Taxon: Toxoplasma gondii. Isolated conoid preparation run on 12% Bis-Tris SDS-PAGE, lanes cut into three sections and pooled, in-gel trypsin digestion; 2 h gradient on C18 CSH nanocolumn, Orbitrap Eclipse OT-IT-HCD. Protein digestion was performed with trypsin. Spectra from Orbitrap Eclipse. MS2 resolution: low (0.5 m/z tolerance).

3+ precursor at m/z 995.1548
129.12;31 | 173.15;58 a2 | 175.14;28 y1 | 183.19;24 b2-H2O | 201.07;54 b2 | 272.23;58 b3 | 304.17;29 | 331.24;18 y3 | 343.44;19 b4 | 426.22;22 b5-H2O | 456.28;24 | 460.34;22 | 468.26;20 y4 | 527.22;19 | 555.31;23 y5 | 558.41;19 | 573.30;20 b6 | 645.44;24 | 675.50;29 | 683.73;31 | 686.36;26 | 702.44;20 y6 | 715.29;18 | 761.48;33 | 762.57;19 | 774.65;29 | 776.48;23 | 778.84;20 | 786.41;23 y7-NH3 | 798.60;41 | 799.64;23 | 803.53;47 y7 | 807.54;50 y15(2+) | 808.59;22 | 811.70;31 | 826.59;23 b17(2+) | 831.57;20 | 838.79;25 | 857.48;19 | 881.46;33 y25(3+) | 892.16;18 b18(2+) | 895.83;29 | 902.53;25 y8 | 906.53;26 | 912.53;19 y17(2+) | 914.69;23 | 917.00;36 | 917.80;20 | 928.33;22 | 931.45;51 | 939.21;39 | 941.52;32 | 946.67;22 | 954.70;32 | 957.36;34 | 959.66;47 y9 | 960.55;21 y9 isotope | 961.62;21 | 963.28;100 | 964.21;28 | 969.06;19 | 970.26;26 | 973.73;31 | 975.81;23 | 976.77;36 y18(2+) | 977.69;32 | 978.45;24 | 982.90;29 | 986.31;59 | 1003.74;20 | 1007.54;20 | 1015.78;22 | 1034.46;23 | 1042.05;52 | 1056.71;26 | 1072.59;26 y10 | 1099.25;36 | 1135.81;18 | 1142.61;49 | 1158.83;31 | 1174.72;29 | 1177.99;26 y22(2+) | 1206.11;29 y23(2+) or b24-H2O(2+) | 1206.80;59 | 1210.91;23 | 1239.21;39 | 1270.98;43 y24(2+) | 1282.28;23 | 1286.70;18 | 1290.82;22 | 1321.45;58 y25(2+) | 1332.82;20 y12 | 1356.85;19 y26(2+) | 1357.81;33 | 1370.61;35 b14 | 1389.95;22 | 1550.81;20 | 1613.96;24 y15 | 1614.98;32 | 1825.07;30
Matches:
1) SLAATEGASDEKPIPSPMELGVTM[+15.9949]SHGVR: 99%
Elemental formula: C125H207N35O45S2 | Precursor error: -0.0 ppm | Cleavages seen: 20 of 28 | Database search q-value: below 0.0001 | Protein: Rhoptry metalloprotease toxolysin TLN1 (TLN1, S8G9G0) | Residues: 709-737 | Organism: Toxoplasma gondii | Residues whose order the peaks leave open: S1-L2, A8-E11, P13-I14, P15-P17, G27-V28